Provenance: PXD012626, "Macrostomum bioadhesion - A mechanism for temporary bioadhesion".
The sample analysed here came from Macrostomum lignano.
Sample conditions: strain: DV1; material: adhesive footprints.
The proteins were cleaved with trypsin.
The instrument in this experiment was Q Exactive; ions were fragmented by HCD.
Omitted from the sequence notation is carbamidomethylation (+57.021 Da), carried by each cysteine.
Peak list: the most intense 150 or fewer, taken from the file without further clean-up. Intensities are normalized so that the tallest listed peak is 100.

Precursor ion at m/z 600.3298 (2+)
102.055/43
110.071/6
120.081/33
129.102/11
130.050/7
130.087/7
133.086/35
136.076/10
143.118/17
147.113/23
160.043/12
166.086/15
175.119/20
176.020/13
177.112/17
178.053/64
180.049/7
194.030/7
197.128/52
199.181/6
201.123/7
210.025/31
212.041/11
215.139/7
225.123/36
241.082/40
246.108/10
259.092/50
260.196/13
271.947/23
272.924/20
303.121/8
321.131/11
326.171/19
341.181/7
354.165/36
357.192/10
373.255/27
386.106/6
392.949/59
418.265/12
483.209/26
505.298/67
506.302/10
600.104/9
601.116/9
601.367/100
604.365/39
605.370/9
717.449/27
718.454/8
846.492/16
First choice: (pyro)-QLEELVSGTLK
Assignment confidence: firm
Close rivals: n/a
Molecular formula: C53H90N12O19
Share of listed intensity explained: 40%
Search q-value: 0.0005
Precursor neutral mass: 1198.645 Da
Residues whose order the peaks leave open: Q1-L2, G8-T9
Annotation:
| m/z | ion |
|---|---|
| 505.30 | y5 |
| 197.13 | a2 |
| 102.06 | E immonium |
| 604.37 | y6 |
| 354.17 | b3 |
| 225.12 | b2 |
| 717.45 | y7 |
| 483.21 | b4 |
| 147.11 | y1 |
| 326.17 | a3 |
| 846.49 | y8 |
| 260.20 | y2 |
| 418.27 | y4 |
| 129.10 | y1-H2O |
| 506.30 | y5 isotope |
| 246.11 | int(SGT) |
| 605.37 | y6 isotope |
| 718.45 | y7 isotope |
| 130.09 | y1-NH3 |